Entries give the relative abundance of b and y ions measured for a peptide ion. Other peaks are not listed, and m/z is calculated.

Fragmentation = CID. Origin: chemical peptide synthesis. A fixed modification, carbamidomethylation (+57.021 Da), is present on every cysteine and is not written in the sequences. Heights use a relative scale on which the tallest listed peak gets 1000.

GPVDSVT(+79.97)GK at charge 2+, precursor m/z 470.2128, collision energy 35
147.113=30 "y1"
155.081=210 "b2"
204.134=70 "y2"
242.612=20 "y4^2"
254.150=320 "b3"
286.128=30 "y5^2"
369.177=300 "b4"
385.148=250 "y3"
393.176=150 "y7^2"
441.702=210 "y8^2"
456.209=160 "b5"
484.217=80 "y4"
555.277=70 "b6"
571.249=320 "y5"
686.276=1000 "y6"
736.291=20 "b7"
785.344=280 "y7"
793.313=20 "b8"

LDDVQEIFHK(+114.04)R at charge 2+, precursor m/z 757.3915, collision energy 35
229.118=20 "b2"
344.145=170 "b3"
417.257=270 "y2"
443.214=50 "b4"
472.259=80 "y6^2"
536.288=70 "y7^2"
554.316=510 "y3"
571.272=60 "b5"
585.823=500 "y8^2"
643.336=760 "y9^2"
670.336=10 "b10^2"
700.315=450 "b6"
701.384=1000 "y4"
813.399=70 "b7"
814.468=430 "y5"
943.511=460 "y6"
960.467=50 "b8"
1071.569=270 "y7"
1097.526=130 "b9"
1170.638=20 "y8"
1285.665=10 "y9"
1339.664=90 "b10"

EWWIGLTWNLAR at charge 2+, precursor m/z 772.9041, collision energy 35
246.156=79 "y2"
316.129=79 "b2"
359.240=79 "y3"
437.251=53 "y7^2"
465.761=53 "y8^2"
473.283=395 "y4"
502.208=421 "b3"
615.293=368 "b4"
659.362=842 "y5"
672.314=184 "b5"
708.383=368 "y11^2"
760.410=763 "y6"
785.398=158 "b6"
873.494=211 "y7"
886.446=132 "b7"
930.516=1000 "y8"
1043.600=342 "y9"
1072.525=132 "b8"
1186.568=53 "b9"
1229.679=158 "y10"
1299.652=132 "b10"
1370.689=132 "b11"

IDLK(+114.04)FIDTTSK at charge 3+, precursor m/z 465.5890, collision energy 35
229.118=130 "b2"
234.145=20 "y2"
276.137=20 "y5^2"
292.674=140 "b4^2"
332.679=170 "y6^2"
335.193=50 "y3"
342.202=60 "b3"
366.208=150 "b5^2"
406.213=210 "y7^2"
422.750=440 "b6^2"
436.240=140 "y4"
480.263=110 "b7^2"
527.282=120 "y8^2"
530.787=20 "b8^2"
551.267=1000 "y5"
584.340=660 "b4"
641.338=350 "y10^2"
664.351=210 "y6"
731.409=280 "b5"
811.420=80 "y7"
844.493=30 "b6"

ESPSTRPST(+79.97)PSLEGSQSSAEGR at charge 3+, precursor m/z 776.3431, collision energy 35
232.140=132 "y2"
329.661=26 "b6^2"
361.183=132 "y3"
367.675=53 "y7^2"
411.191=53 "y8^2"
421.704=53 "b8^2"
432.220=211 "y4"
439.702=79 "y9^2"
502.214=53 "b5"
504.223=105 "y10^2"
512.211=53 "b9^2"
519.252=342 "y5"
560.765=158 "y11^2"
604.253=79 "b11^2"
606.284=790 "y6"
652.807=553 "y13^2"
658.315=342 "b6"
660.795=132 "b12^2"
725.317=263 "b13^2"
734.343=448 "y7"
743.315=1000 "y14^2"
753.827=211 "b14^2"
755.368=158 "b7"
786.831=26 "y15^2"
797.343=79 "b15^2"
821.375=263 "y8"
835.357=526 "y16^2"
842.400=26 "b8"
861.373=211 "b16^2"
878.396=763 "y9"
904.889=105 "b17^2"
913.407=79 "y17^2"
948.405=53 "b18^2"
963.931=26 "y18^2"
983.923=53 "b19^2"
1007.439=553 "y10"
1023.414=53 "b9"
1048.444=105 "b20^2"
1055.974=632 "y20^2"
1076.955=53 "b21^2"
1099.490=26 "y21^2"
1120.523=53 "y11"
1207.555=53 "y12"
1304.608=79 "y13"
1320.583=26 "b12"